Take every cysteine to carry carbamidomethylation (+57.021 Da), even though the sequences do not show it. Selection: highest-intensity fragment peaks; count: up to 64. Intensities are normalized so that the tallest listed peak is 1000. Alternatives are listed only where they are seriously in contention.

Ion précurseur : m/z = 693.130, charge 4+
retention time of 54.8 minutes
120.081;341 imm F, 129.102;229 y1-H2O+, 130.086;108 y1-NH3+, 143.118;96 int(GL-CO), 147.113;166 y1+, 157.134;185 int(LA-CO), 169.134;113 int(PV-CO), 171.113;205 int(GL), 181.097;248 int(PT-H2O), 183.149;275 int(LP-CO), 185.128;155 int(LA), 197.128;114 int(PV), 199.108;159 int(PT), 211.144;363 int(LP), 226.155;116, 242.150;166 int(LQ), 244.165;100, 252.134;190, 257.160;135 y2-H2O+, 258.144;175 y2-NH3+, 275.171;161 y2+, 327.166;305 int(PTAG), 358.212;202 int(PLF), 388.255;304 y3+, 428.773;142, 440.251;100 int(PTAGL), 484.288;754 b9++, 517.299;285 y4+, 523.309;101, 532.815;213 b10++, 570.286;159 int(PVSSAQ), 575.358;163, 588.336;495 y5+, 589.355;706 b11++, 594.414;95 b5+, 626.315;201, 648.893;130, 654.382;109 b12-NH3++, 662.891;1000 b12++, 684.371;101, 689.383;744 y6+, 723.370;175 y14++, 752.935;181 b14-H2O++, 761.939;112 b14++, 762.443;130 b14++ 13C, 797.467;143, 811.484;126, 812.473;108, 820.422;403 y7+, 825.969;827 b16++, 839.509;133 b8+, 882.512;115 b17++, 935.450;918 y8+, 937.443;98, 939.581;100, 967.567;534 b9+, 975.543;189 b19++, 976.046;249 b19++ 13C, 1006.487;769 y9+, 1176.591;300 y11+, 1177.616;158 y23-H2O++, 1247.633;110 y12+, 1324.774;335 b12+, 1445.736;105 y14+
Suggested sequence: RKLPVSSAQPLFPTAGLADMTAELQK (secure)
Mods: none; Calculated monoisotopic mass: 2768.4895 Da; Measured neutral mass: 2768.491 Da

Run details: Source organism: Homo sapiens. Method used for fragmentation: HCD.